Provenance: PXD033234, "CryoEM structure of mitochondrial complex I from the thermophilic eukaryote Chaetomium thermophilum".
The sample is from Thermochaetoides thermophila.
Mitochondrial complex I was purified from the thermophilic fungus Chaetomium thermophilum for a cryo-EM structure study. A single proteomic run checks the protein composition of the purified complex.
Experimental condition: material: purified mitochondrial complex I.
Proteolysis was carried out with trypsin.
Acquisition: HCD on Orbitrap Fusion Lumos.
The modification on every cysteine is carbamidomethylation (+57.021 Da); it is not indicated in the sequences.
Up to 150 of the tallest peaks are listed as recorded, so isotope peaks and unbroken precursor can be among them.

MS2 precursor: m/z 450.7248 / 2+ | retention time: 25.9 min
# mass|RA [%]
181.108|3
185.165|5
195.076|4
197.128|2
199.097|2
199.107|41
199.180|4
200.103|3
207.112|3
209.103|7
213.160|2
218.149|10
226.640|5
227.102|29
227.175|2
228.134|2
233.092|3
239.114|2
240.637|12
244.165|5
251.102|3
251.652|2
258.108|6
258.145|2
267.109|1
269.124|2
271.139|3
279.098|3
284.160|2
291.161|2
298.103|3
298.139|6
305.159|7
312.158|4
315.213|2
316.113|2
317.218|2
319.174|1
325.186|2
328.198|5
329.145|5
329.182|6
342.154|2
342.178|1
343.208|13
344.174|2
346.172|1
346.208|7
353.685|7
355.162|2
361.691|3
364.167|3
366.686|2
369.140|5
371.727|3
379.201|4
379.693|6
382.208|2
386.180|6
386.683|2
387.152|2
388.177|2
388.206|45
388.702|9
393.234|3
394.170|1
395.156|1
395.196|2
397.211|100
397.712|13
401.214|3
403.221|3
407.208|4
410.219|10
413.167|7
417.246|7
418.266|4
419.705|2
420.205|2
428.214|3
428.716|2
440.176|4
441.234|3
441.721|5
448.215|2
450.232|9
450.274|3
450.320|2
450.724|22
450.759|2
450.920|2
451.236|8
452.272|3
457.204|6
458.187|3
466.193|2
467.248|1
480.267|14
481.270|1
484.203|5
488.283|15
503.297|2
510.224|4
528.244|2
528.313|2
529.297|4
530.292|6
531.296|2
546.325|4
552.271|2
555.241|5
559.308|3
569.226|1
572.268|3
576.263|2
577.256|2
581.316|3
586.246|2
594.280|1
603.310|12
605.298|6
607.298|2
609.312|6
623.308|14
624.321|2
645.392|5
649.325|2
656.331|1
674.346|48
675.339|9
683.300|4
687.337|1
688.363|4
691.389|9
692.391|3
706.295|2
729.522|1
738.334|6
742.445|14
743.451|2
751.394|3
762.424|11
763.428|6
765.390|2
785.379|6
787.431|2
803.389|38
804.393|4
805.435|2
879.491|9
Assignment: PEADAAQAK
ID confidence: confident
Modifications: none
Elemental formula: C37H61N11O15
Calculated monoisotopic mass: 899.4349 Da
Share of listed intensity explained: 34%
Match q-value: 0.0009
Observed mass: 899.435 Da
Fragment matches: 674.346: y7; 199.107: a2; 803.389: y8; 227.102: b2; 450.724: p^2+; 488.283: y5; 603.310: y6; 218.149: y2; 417.246: y4; 346.208: y3; 413.167: b4; 329.182: y3-17; 298.139: b3; 258.108: int(ADA); 785.379: y8-18; 484.203: b5; 329.145: int(ADAA); 328.198: y3-18; 555.241: b6; 441.721: p-18^2+; 804.393: y8 isotope; 683.300: b7; 271.139: int(AAQ); 298.103: int(EAD-18); 466.193: b5-18; 316.113: int(EAD); 387.152: int(EADA); 656.331: y7-18; 342.178: int(AAQA); 395.156: b4-18